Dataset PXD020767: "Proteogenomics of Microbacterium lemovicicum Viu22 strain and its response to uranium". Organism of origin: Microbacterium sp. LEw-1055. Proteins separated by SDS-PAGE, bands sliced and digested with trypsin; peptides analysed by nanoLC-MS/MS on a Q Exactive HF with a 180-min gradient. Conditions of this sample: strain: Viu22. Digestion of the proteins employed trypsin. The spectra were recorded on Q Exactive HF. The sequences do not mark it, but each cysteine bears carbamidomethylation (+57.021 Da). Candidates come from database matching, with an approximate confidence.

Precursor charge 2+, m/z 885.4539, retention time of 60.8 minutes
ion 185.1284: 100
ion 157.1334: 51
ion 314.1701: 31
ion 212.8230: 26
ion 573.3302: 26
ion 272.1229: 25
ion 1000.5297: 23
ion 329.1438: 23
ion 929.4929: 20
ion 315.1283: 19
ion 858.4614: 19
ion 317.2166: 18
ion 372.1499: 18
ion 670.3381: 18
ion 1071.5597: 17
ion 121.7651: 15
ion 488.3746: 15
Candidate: LAEAQDAAAAAVDGGAAVAK (0.90)
Molecular formula: C74H124N22O28
Mass error: -1.3 ppm
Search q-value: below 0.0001
Annotated peaks:
185.13	b2
157.13	a2
314.17	b3
573.33	y7
272.12	internal-AEA
1000.53	y12
329.14	internal-EAQ
929.49	y11
315.13	internal-AQD
858.46	y10
317.22	y3
670.34	y8-H2O
1071.56	y13